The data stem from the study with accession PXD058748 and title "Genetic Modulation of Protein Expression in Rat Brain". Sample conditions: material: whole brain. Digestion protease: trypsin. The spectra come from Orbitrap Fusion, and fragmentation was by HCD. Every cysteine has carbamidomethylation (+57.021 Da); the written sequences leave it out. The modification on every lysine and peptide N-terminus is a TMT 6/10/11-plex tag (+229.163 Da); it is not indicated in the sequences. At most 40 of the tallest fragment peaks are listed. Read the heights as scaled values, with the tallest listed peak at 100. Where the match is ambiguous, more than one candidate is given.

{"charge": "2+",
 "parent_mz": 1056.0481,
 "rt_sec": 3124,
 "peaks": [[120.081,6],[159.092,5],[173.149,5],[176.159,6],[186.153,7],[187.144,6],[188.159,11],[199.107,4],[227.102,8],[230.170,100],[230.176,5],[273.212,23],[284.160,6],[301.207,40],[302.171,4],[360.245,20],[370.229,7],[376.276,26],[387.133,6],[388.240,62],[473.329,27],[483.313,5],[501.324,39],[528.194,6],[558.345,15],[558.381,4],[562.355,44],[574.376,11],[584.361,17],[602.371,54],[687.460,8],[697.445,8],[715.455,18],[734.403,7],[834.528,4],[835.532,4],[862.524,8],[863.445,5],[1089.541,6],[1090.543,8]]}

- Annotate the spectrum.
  {"230.170": "tag ion", "388.240": "b2", "602.371": "b4", "562.355": "y2", "301.207": "b1", "501.324": "b3", "473.329": "a3", "376.276": "y1", "273.212": "a1", "360.245": "a2", "715.455": "b5", "584.361": "b4-H2O", "574.376": "a4", "862.524": "b6", "697.445": "b5-H2O", "1090.543": "y7+i", "687.460": "a5", "227.102": "int PE", "370.229": "b2-H2O", "734.403": "y4", "1089.541": "y7", "387.133": "int CPE", "528.194": "int PEEGD", "120.081": "immonium F", "284.160": "int SLT-H2O", "863.445": "y5", "483.313": "b3-H2O", "159.092": "immonium W", "199.107": "int PE-CO", "302.171": "int SLT", "834.528": "a6"}

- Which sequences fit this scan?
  {"ASLTLFCPEEGDWK": "99%"}

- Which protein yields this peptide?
  Microtubule-associated protein 1B (Map1b, P15205), residues 184 to 197.

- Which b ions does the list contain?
  b1, b2, b3, b4, b5 and b6.

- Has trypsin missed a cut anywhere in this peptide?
  No.

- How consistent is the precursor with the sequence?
  The m/z should be 1056.0478 in theory, so the error is +0.3 ppm.